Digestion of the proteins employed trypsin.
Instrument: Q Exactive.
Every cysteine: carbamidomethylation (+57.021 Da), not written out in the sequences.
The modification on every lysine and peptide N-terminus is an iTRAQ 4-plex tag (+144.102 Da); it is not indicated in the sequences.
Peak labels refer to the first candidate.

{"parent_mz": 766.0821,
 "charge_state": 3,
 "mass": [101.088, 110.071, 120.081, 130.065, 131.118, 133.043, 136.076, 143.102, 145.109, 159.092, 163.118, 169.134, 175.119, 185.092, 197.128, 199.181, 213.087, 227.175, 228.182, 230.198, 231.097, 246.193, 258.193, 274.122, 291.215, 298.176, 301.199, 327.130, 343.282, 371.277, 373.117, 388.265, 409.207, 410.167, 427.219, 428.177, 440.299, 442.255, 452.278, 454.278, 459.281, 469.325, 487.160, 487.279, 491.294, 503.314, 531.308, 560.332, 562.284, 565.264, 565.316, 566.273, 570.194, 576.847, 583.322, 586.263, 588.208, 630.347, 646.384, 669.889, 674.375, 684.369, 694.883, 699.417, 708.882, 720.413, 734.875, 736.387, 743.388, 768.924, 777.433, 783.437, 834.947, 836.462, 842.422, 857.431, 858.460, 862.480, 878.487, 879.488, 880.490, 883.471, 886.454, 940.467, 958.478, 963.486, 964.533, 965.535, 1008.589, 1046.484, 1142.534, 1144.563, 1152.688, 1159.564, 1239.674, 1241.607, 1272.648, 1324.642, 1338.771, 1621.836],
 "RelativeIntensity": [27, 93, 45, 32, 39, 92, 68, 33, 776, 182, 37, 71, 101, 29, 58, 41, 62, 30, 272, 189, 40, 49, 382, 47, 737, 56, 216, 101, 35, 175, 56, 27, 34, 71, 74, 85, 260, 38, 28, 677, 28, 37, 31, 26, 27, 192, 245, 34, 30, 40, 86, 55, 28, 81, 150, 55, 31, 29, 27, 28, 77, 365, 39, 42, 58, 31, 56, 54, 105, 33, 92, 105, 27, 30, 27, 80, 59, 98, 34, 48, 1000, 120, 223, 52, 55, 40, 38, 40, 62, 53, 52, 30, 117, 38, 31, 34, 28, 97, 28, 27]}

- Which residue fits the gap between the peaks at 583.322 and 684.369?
  The separation is 101.047, consistent with threonine (T) at residue mass 101.048.

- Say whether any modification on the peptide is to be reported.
  The answer is no.

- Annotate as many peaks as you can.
  y1 +K (291.215), y2 +Y (454.278), y3 +E (583.322), y4 +T (684.369), y5 +V (783.437), y6 +P (880.490), y7 +K (1152.688), y7^2 (576.847), y8 +W (1338.771), y8^2 (669.889), y9^2 +T (720.413), y10^2 +N (777.433), y11^2 +D (834.947), y12^2 +P (883.471), y13^2 +C (963.486), b1 +L (258.193), b2 +L (371.277), b3 +C (531.308), b5 +PD (743.388), b6 +N (857.431), b7 +T (958.478), b8 +W (1144.563), b9^2 +K (708.882), y3-H2O (565.316), y6-H2O (862.480), y10-NH3^2 (768.924), b7-H2O (940.467), a1 (230.198), a2 (343.282), a3 (503.314), int PV-CO (169.134), int PD-CO (185.092), int PV (197.128), int PD (213.087), int TE (231.097), int LC (274.122), int PVT (298.176), int PDN (327.130), int CPD (373.117), int PVTE (427.219), int PDNT (428.177), int WK (459.281), int KPV (469.325), int CPDN (487.160), int TWK (560.332), int NTWK (674.375), int PDNTWK (886.454), immonium C(cam) (133.043), immonium Y (136.076), immonium W (159.092), cleaved tag (145.109)

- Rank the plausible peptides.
  LLCPDNTWKPVTEYK [0.99]

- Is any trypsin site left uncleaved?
  Missed cleavages: none.

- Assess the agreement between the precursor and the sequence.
  Theory gives m/z 766.0839; the error is then -2.3 ppm.

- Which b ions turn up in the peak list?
  b1, b2, b3, b5, b6, b7, b8 and b9.

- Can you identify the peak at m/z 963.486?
  At m/z 963.486 the ion is y13^2, which denotes the last 13 residues (CPDNTWKPVTEYK), charge 2+.